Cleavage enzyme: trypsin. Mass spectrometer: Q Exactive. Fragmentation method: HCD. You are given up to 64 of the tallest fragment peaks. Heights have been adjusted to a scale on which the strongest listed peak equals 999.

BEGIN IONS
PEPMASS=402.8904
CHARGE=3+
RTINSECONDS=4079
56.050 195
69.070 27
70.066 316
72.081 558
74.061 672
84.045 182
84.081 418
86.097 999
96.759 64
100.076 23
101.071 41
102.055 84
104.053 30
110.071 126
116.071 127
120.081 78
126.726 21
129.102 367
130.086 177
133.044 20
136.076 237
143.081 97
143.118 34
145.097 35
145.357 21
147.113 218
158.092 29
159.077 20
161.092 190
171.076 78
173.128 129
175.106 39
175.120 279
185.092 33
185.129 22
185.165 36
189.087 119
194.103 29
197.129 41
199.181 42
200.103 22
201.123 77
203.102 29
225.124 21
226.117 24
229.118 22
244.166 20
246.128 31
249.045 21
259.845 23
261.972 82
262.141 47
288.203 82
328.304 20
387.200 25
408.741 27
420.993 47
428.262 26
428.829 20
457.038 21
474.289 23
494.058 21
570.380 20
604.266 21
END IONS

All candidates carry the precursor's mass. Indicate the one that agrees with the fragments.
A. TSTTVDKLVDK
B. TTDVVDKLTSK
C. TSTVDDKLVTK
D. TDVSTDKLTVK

A

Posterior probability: 0.90
Peaks accounted for: 72.081 -> immonium V, 74.061 -> y(1)++, 84.081 -> immonium K-NH3, 86.097 -> immonium L/I, 129.102 -> y(1)-H2O, 130.086 -> y(1)-NH3, 147.113 -> y(1), 161.092 -> a(2), 171.076 -> b(2)-H2O, 173.128 -> int. TV-CO, 175.106 -> int. TT-CO, 185.092 -> int. TT-H2O, 189.087 -> b(2), 201.123 -> int. TV, 203.102 -> int. TT, 262.141 -> y(2), 408.741 -> y(7)++, 474.289 -> y(4)